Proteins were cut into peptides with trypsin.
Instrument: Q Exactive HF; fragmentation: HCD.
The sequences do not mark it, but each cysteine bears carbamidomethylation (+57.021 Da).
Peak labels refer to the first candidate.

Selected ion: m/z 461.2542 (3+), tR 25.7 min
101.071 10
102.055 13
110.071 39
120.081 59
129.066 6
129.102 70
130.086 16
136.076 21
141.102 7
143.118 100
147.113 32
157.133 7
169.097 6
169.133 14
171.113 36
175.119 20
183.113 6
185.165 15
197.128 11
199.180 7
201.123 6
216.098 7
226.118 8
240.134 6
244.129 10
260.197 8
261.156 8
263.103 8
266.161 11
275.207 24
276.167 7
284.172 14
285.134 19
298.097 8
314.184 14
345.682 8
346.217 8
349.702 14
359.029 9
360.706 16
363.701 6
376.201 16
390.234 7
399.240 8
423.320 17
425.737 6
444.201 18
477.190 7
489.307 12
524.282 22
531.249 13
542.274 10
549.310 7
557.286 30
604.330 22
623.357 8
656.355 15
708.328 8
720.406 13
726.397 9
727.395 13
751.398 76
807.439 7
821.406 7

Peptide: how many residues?
A total of 11 residues.

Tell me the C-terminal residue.
K, lysine.

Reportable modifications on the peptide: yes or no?
None.

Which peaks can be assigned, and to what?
{"147.113": "y1 +K", "284.172": "y2 +H", "444.201": "y3 +C", "557.286": "y4 +L", "656.355": "y5 +V", "727.395": "y6 +A", "549.310": "y9^2 +KEI", "285.134": "b2 +FH", "542.274": "b4 +KE", "726.397": "b6 +IA", "363.701": "b6^2", "129.102": "y1-H2O", "130.086": "y1-NH3", "266.161": "y2-H2O", "807.439": "b7-H2O", "102.055": "imm E", "110.071": "imm H", "120.081": "imm F"}

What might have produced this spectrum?
FHKEIAVLCHK [99%]

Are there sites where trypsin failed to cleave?
Cleavage did not occur after K3; the total is 1.

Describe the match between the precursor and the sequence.
Against the calculated m/z of 461.2518, the error is +5.2 ppm.

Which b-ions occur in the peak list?
b2, b4 and b6.

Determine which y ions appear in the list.
y1, y2, y3, y4, y5, y6 and y9.